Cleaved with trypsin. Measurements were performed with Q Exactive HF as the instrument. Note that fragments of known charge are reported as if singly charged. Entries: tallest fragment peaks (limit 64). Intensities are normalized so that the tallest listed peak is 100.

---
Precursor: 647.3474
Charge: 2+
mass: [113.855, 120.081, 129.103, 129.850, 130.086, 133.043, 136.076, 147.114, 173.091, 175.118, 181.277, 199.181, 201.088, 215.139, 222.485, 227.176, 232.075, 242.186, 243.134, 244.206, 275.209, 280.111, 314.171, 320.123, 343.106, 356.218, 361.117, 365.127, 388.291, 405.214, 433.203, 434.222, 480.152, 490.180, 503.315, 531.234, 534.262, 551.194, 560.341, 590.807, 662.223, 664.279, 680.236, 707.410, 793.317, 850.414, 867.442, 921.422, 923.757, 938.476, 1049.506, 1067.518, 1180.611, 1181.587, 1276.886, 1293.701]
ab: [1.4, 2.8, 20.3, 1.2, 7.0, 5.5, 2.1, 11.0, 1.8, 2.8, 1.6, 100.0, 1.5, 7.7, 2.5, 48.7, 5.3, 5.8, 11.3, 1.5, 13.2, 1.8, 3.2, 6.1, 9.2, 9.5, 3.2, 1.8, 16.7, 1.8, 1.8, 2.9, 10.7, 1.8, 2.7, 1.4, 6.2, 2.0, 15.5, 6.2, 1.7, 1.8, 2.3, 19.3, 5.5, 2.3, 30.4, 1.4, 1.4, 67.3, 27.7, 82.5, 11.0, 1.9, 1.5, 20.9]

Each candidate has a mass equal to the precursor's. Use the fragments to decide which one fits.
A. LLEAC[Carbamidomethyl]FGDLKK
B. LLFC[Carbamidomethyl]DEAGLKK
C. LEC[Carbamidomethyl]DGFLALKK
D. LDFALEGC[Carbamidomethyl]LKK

Selected: A, LLEAC[Carbamidomethyl]FGDLKK. Series b and y, matched ions: 15 for A, 8 for B, 6 for C and 5 for D.

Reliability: 0.99
Annotation:
120.081: F immonium
129.103: y1-H2O
130.086: y1-NH3
133.043: C(cam) immonium
147.114: y1
173.091: EA-CO internal
199.181: a2
201.088: EA internal
215.139: LE-CO internal
227.176: b2
232.075: AC[Carbamidomethyl] internal
242.186: LK internal
243.134: LE internal
275.209: y2
314.171: LEA internal
320.123: FGD internal
343.106: EAC[Carbamidomethyl]-H2O internal
356.218: b3
361.117: EAC[Carbamidomethyl] internal
365.127: C[Carbamidomethyl]FG internal
388.291: y3
434.222: y7++
480.152: C[Carbamidomethyl]FGD internal
503.315: y4
534.262: y9++
560.341: y5
590.807: y10++
707.410: y6
850.414: y7-NH3
867.442: y7
938.476: y8
1049.506: y9-H2O
1067.518: y9
1180.611: y10